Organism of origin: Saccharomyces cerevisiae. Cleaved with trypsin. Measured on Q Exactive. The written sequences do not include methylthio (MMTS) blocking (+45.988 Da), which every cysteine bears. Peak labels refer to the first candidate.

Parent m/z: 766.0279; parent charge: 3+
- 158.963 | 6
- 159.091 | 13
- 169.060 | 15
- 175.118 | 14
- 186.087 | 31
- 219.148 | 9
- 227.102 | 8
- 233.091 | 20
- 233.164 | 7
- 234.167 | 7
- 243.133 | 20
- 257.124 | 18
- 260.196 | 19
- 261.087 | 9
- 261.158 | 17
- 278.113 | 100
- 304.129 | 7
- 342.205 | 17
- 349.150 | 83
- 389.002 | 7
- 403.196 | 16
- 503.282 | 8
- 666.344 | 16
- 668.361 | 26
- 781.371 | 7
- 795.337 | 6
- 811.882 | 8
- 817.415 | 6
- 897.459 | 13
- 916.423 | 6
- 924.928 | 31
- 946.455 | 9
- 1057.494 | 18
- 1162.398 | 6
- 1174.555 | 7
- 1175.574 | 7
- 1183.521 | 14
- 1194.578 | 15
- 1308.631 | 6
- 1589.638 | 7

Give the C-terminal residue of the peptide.
Residue: lysine (K).

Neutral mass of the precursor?
Neutral mass: 2295.062 Da; formula: (m/z − 1.00728) × 3.

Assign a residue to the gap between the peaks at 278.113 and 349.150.
That is a gap of 71.037, so it matches alanine (A) (residue mass 71.037).

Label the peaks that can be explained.
y2: 260.196
y4: 503.282
y5: 666.344
y6: 781.371
y9: 1194.578
y12 2+: 811.882
y14 2+: 924.928
b2: 278.113
b3: 349.150
y14-NH3 2+: 916.423
b2-NH3: 261.087
internal NA: 186.087
internal PE: 227.102
internal EL: 243.133
imm. W: 159.091

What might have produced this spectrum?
{"YNAVPEWQNHYLDYNELK": "99%"}